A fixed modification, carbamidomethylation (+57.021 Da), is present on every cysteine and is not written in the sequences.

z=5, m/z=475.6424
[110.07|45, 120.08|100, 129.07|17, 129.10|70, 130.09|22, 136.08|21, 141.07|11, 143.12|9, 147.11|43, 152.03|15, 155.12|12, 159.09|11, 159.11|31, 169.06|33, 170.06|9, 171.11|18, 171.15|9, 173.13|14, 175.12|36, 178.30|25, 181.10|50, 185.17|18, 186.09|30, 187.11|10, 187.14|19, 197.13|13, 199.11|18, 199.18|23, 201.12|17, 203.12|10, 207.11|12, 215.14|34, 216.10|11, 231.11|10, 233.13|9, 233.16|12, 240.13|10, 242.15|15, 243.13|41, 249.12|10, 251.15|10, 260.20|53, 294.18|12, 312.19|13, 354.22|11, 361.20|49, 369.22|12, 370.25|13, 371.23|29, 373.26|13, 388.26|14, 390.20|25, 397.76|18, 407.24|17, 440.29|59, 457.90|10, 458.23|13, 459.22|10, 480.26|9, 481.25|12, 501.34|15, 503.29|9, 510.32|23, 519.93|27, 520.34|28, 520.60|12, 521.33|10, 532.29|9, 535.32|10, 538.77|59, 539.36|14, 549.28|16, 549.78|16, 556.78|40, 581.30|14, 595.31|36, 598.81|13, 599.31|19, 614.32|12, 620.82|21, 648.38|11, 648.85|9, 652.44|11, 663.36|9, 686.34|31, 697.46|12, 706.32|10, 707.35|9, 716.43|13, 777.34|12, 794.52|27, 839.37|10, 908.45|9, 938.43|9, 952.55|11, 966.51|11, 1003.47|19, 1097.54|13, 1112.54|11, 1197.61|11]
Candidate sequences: {"IEFLNEASVMKGFTCHHVVR": "99%"}
Formula: C105H164N30O29S2
Theoretical neutral mass: 2373.1722 Da
Precursor error: +1.4 ppm
Explained intensity: 25%
Cleavages seen: 11 of 19
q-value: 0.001
Protein: Insulin receptor (INSR, P06213)
Position in protein: 1069-1088
Observed mass: 2373.176 Da
What each peak is:
ion	m/z
y1 +R	175.12
y3 +VV	373.26
y4 +H	510.32
y7 +TCH	908.45
y9 +GF	1112.54
y9++	556.78
y10++ +K	620.82
y11++ +M	686.34
y11+++	457.90
y13+++ +SV	519.93
b2 +IE	243.13
b3 +F	390.20
b4 +L	503.29
a2	215.14
immonium H	110.07
immonium F	120.08
y11+++ M+1	458.23

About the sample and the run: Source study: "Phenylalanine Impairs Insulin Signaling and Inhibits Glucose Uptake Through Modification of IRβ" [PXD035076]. The sample was obtained from Homo sapiens. The protease used was trypsin. MS2 spectra: HCD, acquired on Orbitrap Fusion Lumos.